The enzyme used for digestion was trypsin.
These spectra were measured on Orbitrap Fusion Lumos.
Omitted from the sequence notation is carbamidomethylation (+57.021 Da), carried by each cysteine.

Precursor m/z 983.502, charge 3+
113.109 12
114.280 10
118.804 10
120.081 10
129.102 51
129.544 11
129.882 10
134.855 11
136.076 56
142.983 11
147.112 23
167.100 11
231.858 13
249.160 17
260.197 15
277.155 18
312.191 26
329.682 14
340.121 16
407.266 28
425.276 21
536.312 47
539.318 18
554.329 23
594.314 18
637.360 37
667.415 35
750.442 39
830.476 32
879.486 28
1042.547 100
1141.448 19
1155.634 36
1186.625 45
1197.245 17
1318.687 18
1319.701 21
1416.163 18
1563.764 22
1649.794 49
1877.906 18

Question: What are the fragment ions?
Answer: 147.112 y1 +K; 260.197 y2 +L; 407.266 y3 +F; 536.312 y4 +E; 637.360 y5 +T; 750.442 y6 +L; 879.486 y7 +E; 1042.547 y8 +Y; 1155.634 y9 +L; 1318.687 y10 +Y; 1649.794 y13 +SED; 554.329 b5; 667.415 b6 +L; 830.476 b7 +Y; 1186.625 b11; 129.102 y1-H2O; 249.160 internal LY-CO; 277.155 internal LY; 312.191 internal PTI; 425.276 internal PTIL; 120.081 imm F; 136.076 imm Y; 1319.701 y10 isotope

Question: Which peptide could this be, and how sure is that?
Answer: KNPTILYAGNNISEDYLYELTEFLK, secure

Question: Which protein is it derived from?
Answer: Glucose-6-phosphate isomerase (pgi, A0A2G9IE43), residues 107 to 131.